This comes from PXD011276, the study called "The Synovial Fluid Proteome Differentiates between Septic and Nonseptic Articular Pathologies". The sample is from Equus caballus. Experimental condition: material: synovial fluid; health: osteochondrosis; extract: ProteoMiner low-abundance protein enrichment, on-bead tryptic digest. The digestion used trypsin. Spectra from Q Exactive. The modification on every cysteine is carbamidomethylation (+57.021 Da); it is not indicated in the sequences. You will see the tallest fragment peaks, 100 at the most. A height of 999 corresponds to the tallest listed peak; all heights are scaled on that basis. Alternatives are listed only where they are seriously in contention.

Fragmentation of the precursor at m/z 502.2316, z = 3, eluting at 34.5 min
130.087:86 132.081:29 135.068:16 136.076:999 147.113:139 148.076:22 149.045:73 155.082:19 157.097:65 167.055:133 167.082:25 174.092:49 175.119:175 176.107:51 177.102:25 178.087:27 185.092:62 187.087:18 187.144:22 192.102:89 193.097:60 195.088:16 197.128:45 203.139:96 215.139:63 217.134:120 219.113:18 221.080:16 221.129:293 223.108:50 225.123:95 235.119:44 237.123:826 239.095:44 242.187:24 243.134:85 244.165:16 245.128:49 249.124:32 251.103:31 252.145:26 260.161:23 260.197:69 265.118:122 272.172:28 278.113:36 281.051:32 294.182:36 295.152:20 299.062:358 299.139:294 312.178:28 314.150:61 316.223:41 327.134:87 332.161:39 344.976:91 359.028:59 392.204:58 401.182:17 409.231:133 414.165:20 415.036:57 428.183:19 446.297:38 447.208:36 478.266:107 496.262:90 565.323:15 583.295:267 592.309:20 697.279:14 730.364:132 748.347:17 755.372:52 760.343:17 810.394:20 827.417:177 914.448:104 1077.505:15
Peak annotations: 175.119 y1 +R | 312.178 y2 +H | 409.231 y3 +P | 496.262 y4 +S | 583.295 y5 +S | 730.364 y6 +F | 827.417 y7 +P | 914.448 y8 +S | 1077.505 y9 +Y | 265.118 b2 +TY | 428.183 b3 +Y | 295.152 y2-17 | 392.204 y3-17 | 810.394 y7-17 | 237.123 a2 | 157.097 int(SP-28) | 167.082 int(SP-18) | 185.092 int(SP) | 217.134 int(PF-28) | 223.108 int(YS-28) | 235.119 int(PH) | 245.128 int(PF) | 251.103 int(YS) | 299.139 int(YY-28) | 314.150 int(SPF-18) | 327.134 int(YY) | 332.161 int(SPF) | 414.165 int(YYS) | 136.076 immonium Y
Proposed peptides:
- TYYYSPFSSPHR - high, 99%
Mods: none; Chemical formula: C71H93N17O20; Mass error: -3.5 ppm; Share of listed intensity explained: 59%; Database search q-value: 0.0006; Protein: Clusterin (CLU, Q29482); Position in protein: 202-213; Organism: Equus caballus; Peptide ends: one end was not made by the enzyme; Order taken from the database: T1-Y2